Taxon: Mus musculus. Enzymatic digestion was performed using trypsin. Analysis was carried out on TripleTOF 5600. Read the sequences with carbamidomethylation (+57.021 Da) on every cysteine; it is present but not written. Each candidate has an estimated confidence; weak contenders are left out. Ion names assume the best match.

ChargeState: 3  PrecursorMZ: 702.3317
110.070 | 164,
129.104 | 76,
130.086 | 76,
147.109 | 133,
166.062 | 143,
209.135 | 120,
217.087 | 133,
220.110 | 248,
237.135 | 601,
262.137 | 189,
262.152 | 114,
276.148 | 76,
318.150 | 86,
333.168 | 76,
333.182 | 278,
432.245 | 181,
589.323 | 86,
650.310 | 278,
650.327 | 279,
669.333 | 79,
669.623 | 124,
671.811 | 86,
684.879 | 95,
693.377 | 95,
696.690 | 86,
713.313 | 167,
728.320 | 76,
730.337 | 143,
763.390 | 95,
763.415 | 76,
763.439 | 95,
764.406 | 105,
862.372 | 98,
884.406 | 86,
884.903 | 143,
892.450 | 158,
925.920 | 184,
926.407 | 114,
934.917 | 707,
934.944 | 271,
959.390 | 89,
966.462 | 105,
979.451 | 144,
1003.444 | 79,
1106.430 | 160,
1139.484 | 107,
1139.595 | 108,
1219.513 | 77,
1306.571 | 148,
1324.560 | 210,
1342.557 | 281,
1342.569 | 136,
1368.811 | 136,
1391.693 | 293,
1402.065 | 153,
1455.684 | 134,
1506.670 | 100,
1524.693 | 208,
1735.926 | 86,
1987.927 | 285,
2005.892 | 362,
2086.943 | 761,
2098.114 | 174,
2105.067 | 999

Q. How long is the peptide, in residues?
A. It contains 18 residues.

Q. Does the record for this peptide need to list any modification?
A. None.

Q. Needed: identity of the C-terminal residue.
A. Lysine, K.

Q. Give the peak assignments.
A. 262.137 -> y2 | 333.182 -> y3 | 432.245 -> y4 | 650.310 -> y6 | 763.390 -> y7 | 892.450 -> y8 | 884.406 -> y15(2+) | 934.917 -> y16(2+) | 2005.892 -> y17 | 1003.444 -> y17(2+) | 237.135 -> b2 | 966.462 -> b8 | 1342.569 -> b11 | 728.320 -> b12(2+) | 129.104 -> y1-H2O | 130.086 -> y1-NH3 | 925.920 -> y16-H2O(2+) | 926.407 -> y16-NH3(2+) | 1324.560 -> b11-H2O | 1524.693 -> b13-H2O | 318.150 -> int SMV | 110.070 -> immonium H | 884.903 -> y15(2+) isotope

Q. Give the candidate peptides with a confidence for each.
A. VHTVRDEECSELSMVADK (near certain, 99%)

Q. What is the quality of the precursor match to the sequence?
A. Expected m/z 702.3261; deviation +8.0 ppm.

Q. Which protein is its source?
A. Major urinary protein 17 (Mup17, B5X0G2), residues 74 to 91 (other genes whose proteins hold it: 4).

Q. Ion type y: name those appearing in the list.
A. y2, y3, y4, y6, y7, y8, y15, y16 and y17.

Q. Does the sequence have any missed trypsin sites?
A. 1 in total, after R5.